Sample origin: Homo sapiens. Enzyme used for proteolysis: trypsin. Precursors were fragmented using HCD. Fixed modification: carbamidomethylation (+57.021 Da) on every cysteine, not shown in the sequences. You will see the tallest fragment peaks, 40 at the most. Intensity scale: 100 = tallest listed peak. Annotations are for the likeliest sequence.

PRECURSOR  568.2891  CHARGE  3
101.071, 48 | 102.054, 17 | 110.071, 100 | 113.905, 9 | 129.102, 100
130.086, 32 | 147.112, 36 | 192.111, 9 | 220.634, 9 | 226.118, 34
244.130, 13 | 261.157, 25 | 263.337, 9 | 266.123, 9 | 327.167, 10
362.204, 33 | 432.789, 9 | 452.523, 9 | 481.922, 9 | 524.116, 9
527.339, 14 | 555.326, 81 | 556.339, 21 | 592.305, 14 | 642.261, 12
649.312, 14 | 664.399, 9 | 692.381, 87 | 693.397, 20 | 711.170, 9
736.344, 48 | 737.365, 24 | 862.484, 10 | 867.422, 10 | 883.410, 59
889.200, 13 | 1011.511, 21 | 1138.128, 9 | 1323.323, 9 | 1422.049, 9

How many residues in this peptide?
15 residues in total.

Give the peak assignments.
- Imm-H, 110.07
- y1-H2O, 129.10
- b6, 692.38
- b5, 555.33
- y8, 883.41
- y7, 736.34
- Imm-Q, 101.07
- y1, 147.11
- y3, 362.20
- y1-NH3, 130.09
- y2, 261.16
- a1, 102.05
- y5, 592.31
- y6, 649.31
- y2-NH3, 244.13
- internal-HQ, 266.12

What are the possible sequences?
{"(+42.01)-SRGVLHQFSGTETNK": "high"}